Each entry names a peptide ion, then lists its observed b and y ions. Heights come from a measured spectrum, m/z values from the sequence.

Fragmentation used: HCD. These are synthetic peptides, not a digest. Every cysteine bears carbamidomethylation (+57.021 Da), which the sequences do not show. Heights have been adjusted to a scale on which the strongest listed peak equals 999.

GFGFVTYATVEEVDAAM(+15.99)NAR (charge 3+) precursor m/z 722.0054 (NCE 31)
{175.119, 218} = y1|{205.097, 541} = b2|{246.156, 118} = y2|{254.121, 28} = y4^2+|{262.119, 465} = b3|
{289.639, 91} = y5^2+|{325.158, 76} = y6^2+|{360.199, 260} = y3|{382.671, 53} = y7^2+|{409.187, 251} = b4|
{432.206, 43} = y8^2+|{496.727, 4} = y9^2+|{507.234, 400} = y4|{508.255, 276} = b5|{561.248, 30} = y10^2+|
{578.271, 542} = y5|{609.303, 74} = b6|{649.309, 535} = y6|{661.306, 9} = y12^2+|{764.336, 999} = y7|
{772.366, 64} = b7|{828.880, 9} = y15^2+|{843.404, 50} = b8|{863.404, 284} = y8|{944.451, 52} = b9|
{951.949, 1} = y17^2+|{992.447, 212} = y9|{1043.520, 22} = b10|{1121.489, 253} = y10|{1172.562, 33} = b11|
{1220.558, 59} = y11|{1301.605, 23} = b12|{1321.605, 57} = y12|{1392.642, 25} = y13|{1515.700, 1} = b14|
{1555.706, 1} = y14|{1657.774, 1} = b16

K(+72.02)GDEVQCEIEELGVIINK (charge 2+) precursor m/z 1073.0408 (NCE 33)
{147.113, 217} = y1|{258.145, 435} = b2|{261.156, 794} = y2|{373.172, 999} = b3|{374.240, 568} = y3|
{487.324, 738} = y4|{502.214, 719} = b4|{586.392, 103} = y5|{601.283, 294} = b5|{643.414, 475} = y6|
{729.341, 167} = b6|{756.498, 230} = y7|{885.540, 182} = y8|{889.372, 30} = b7|{1014.583, 288} = y9|
{1127.667, 188} = y10|{1256.710, 140} = y11|{1559.689, 59} = b13

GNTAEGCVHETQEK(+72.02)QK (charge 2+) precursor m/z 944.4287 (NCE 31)
{147.113, 707} = y1|{172.072, 119} = b2|{273.119, 507} = b3|{275.171, 452} = y2|{344.156, 178} = b4|
{475.287, 359} = y3|{530.221, 116} = b6|{550.273, 112} = y8^2+|{604.330, 219} = y4|{708.333, 97} = y11^2+|
{833.436, 226} = y6|{962.479, 504} = y7|{1099.538, 999} = y8|{1198.606, 74} = y9|{1415.658, 63} = y11

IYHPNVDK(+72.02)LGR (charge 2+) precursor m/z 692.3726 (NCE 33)
{175.119, 22} = y1|{232.140, 12} = y2|{277.155, 7} = b2|{345.224, 12} = y3|{414.214, 323} = b3|
{485.769, 100} = y8^2+|{545.341, 102} = y4|{554.299, 166} = y9^2+|{635.831, 17} = y10^2+|{660.367, 26} = y5|
{759.436, 38} = y6|{839.405, 12} = b7|{873.479, 78} = y7|{970.532, 999} = y8|{1039.521, 6} = b8|
{1107.591, 67} = y9|{1270.654, 6} = y10

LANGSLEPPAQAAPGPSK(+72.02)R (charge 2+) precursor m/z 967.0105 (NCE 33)
{175.119, 45} = y1|{185.128, 24} = b2|{299.171, 12} = b3|{356.193, 20} = b4|{443.225, 29} = b5|
{556.309, 16} = b6|{559.320, 27} = y4|{576.312, 11} = y11^2+|{616.341, 26} = y5|{624.838, 456} = y12^2+|
{685.352, 16} = b7|{713.394, 410} = y6|{784.431, 111} = y7|{855.468, 108} = y8|{983.527, 64} = y9|
{1054.564, 37} = y10|{1151.617, 119} = y11|{1220.627, 17} = b13|{1248.670, 999} = y12|{1377.712, 128} = y13|
{1490.796, 51} = y14|{1577.828, 13} = y15

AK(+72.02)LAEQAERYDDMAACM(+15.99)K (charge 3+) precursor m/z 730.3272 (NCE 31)
{147.113, 105} = y1|{272.160, 999} = b2|{293.166, 4} = b5^2+|{294.148, 106} = y2|{385.245, 233} = b3|
{456.282, 32} = b4|{457.235, 1} = b8^2+|{585.324, 8} = b5|{713.383, 79} = b6|{731.844, 17} = b12^2+|
{738.799, 11} = y12^2+|{797.364, 1} = b13^2+|{832.883, 3} = b14^2+|{868.401, 9} = b15^2+|{902.869, 8} = y15^2+|
{913.463, 3} = b8|{959.411, 6} = y16^2+|{1069.564, 7} = b9|{1347.654, 4} = b11

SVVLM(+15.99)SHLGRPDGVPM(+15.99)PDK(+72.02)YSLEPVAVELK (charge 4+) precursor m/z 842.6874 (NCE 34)
{147.113, 128} = y1|{187.108, 181} = b2|{260.197, 177} = y2|{286.176, 163} = b3|{378.237, 140} = y7^2+|
{389.239, 156} = y3|{399.260, 47} = b4|{488.308, 118} = y4|{546.296, 32} = b5|{559.345, 197} = y5|
{597.327, 27} = b11^2+|{654.840, 44} = b12^2+|{658.413, 77} = y6|{683.351, 76} = b13^2+|{732.885, 349} = b14^2+|
{755.466, 999} = y7|{770.387, 53} = b7|{781.411, 60} = b15^2+|{781.919, 46} = y13^2+|{854.929, 436} = b16^2+|
{883.471, 81} = b8|{884.509, 369} = y8|{960.969, 267} = b18^2+|{997.593, 231} = y9|{1030.535, 66} = y18^2+|
{1061.027, 213} = b19^2+|{1084.625, 523} = y10|{1096.593, 84} = b10|{1142.559, 60} = b20^2+|{1186.075, 30} = b21^2+|
{1247.688, 235} = y11|{1307.138, 50} = b23^2+|{1308.673, 127} = b12|{1447.804, 52} = y12|{1464.763, 243} = b14

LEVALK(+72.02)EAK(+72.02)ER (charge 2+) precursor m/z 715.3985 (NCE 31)
{175.119, 207} = y1|{243.134, 999} = b2|{304.162, 93} = y2|{342.202, 332} = b3|{413.239, 175} = b4|
{452.740, 86} = y6^2+|{504.278, 154} = y3|{509.282, 106} = y7^2+|{526.324, 57} = b5|{544.801, 12} = y8^2+|
{575.315, 278} = y4|{594.335, 31} = y9^2+|{704.357, 582} = y5|{726.440, 23} = b6|{855.482, 18} = b7|
{904.473, 561} = y6|{926.519, 4} = b8|{1017.557, 398} = y7|{1088.595, 574} = y8|{1187.663, 222} = y9|
{1316.706, 28} = y10

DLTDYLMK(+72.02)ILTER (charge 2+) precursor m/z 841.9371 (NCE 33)
{175.119, 200} = y1|{229.118, 357} = b2|{304.162, 107} = y2|{330.166, 109} = b3|{405.209, 418} = y3|
{416.250, 9} = y6^2+|{445.193, 145} = b4|{481.771, 12} = y7^2+|{518.293, 337} = y4|{538.313, 3} = y8^2+|
{608.256, 106} = b5|{619.844, 4} = y9^2+|{631.377, 380} = y5|{721.340, 61} = b6|{831.493, 541} = y6|
{852.381, 30} = b7|{962.534, 999} = y7|{1052.497, 28} = b8|{1075.618, 706} = y8|{1165.581, 7} = b9|
{1238.681, 366} = y9|{1353.708, 337} = y10|{1454.756, 195} = y11

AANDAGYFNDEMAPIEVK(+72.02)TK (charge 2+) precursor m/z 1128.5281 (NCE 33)
{143.081, 128} = b2|{147.113, 730} = y1|{248.160, 136} = y2|{372.151, 251} = b4|{448.277, 570} = y3|
{547.345, 327} = y4|{676.388, 316} = y5|{886.524, 999} = y7|{957.562, 350} = y8|{1332.672, 787} = y11|
{1446.714, 303} = y12

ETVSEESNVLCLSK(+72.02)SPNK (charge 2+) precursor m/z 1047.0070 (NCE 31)
{147.113, 78} = y1|{231.098, 293} = b2|{261.156, 150} = y2|{330.166, 146} = b3|{358.208, 972} = y3|
{417.198, 123} = b4|{445.241, 999} = y4|{546.241, 117} = b5|{645.357, 326} = y5|{675.283, 78} = b6|
{709.869, 4} = y12^2+|{732.389, 728} = y6|{762.315, 59} = b7|{845.473, 376} = y7|{876.358, 75} = b8|
{973.954, 10} = b17^2+|{975.427, 249} = b9|{1088.511, 41} = b10|{1361.625, 2} = b12|{1448.657, 2} = b13|
{1832.858, 2} = b16

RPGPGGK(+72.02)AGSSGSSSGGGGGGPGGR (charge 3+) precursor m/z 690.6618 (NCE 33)
{254.161, 334} = b2|{336.165, 136} = y9^2+|{386.215, 127} = y4|{425.730, 155} = b9^2+|{500.258, 358} = y6|
{541.273, 149} = b12^2+|{557.279, 331} = y7|{614.300, 438} = y8|{671.322, 515} = y9|{722.394, 130} = b7|
{728.343, 999} = y10|{793.432, 310} = b8|{815.375, 574} = y11|{850.453, 243} = b9|{902.407, 370} = y12|
{937.485, 162} = b10|{1024.517, 161} = b11|{1046.461, 267} = y14|{1081.538, 316} = b12|{1255.603, 157} = b14

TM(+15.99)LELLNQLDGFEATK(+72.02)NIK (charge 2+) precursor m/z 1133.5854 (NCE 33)
{147.113, 127} = y1|{249.090, 999} = b2|{260.197, 74} = y2|{362.174, 547} = b3|{374.240, 299} = y3|
{491.217, 627} = b4|{574.356, 364} = y4|{604.301, 314} = b5|{675.404, 341} = y5|{717.385, 127} = b6|
{746.441, 416} = y6|{831.428, 49} = b7|{875.483, 280} = y7|{959.487, 77} = b8|{1022.552, 117} = y8|
{1079.573, 653} = y9|{1194.600, 523} = y10|{1307.684, 420} = y11|{1435.743, 133} = y12|{1549.786, 423} = y13|
{1662.870, 180} = y14|{1775.954, 118} = y15